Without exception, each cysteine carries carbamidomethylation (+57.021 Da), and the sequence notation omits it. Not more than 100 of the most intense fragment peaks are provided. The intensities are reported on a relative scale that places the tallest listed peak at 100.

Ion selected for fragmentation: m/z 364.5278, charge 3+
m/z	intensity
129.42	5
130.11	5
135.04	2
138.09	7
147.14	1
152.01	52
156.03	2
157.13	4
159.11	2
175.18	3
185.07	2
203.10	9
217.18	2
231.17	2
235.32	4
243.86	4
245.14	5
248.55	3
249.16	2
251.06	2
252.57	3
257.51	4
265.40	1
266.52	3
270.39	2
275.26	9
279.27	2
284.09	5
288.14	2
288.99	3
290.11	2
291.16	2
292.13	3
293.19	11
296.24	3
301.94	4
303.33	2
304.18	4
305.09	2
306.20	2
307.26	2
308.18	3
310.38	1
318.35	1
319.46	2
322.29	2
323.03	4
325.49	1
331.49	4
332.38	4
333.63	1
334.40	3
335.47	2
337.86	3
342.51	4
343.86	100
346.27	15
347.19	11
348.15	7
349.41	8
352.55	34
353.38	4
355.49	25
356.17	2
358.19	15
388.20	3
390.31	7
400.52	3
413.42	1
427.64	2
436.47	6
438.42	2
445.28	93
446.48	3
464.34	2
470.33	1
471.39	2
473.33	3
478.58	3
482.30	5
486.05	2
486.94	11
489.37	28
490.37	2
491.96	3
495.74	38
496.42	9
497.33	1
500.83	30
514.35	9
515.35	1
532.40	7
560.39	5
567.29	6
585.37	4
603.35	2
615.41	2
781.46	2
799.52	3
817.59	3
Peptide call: TTNNTAVDKK
Confidence in the match: near certain
Close rivals: none
PTMs: none
Molecular formula: C44H78N14O18
Backbone bonds with an ion: 7 of 9
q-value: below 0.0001
Source protein: Uncharacterized protein (NWMN_1631, A0A0H3KH29)
Position in protein: 404-413
Species: Staphylococcus aureus
Neutral mass: 1090.562 Da
Stretches of unproven order: N3-T5
Assignments: 275.26 [y2], 390.31 [y3], 489.37 [y4], 560.39 [y5], 445.28 [y8 2+], 495.74 [y9 2+], 203.10 [b2], 603.35 [b6], 473.33 [b9 2+], 130.11 [y1-NH3], 486.94 [y9-H2O 2+], 514.35 [b5-H2O], 293.19 [b6-H2O 2+], 175.18 [a2], 490.37 [y4 iso1], 515.35 [b5-H2O iso1]

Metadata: The origin of the sample is Staphylococcus aureus subsp. aureus str. Newman. The peptides result from digestion with trypsin. Peptide fragmentation: CID. Low-resolution MS/MS; allow 0.5 m/z on fragment masses.